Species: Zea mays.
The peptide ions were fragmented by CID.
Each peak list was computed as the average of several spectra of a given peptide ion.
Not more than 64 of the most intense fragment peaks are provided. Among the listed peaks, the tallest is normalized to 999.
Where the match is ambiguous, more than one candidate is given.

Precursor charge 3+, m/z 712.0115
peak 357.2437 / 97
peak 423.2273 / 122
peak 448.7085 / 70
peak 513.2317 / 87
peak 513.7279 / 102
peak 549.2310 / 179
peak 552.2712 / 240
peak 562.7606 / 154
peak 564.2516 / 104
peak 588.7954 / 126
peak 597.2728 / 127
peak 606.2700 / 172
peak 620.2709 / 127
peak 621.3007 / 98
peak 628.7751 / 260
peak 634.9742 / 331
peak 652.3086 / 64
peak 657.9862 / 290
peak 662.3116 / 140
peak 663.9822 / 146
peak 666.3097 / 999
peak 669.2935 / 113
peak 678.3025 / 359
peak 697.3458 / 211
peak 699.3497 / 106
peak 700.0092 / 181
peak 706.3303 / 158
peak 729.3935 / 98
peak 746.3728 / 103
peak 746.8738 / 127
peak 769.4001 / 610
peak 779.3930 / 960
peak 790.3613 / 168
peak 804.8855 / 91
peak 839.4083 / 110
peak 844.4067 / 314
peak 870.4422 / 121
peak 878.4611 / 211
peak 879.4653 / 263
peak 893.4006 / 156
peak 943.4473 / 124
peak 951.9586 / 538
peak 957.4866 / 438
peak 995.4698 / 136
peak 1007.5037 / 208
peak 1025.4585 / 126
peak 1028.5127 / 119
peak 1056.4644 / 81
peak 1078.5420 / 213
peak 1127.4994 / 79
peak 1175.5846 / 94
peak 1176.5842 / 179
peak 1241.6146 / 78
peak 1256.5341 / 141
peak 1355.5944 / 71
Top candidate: GSSPQADHIYAEVLNEFTR
Confidence: very high
Mods: none
Formula: C93H140N26O32
Bond coverage: 12 of 18
Residues whose order the peaks leave open: G1-S2, P4-Q5, A6-D7, H8-I9, F17-R19
Peaks accounted for: y3 423.23, y4 552.27, y5 666.31, y6 779.39, y7 878.46, y8 1007.50, y9 1078.54, y10 1241.61, y10²⁺ 621.30, y12²⁺ 746.37, y14²⁺ 839.41, y16²⁺ 951.96, y16³⁺ 634.97, y17²⁺ 995.47, y17³⁺ 663.98, b9 893.40, b10 1056.46, b11 1127.50, b11²⁺ 564.25, b12 1256.53, b12²⁺ 628.78, b13 1355.59, b13²⁺ 678.30, y16-NH3²⁺ 943.45, b13-H2O²⁺ 669.29, p-NH3³⁺ 706.33, int(PQADH) 549.23, int(PQADHI) 662.31, y12²⁺ M+1 746.87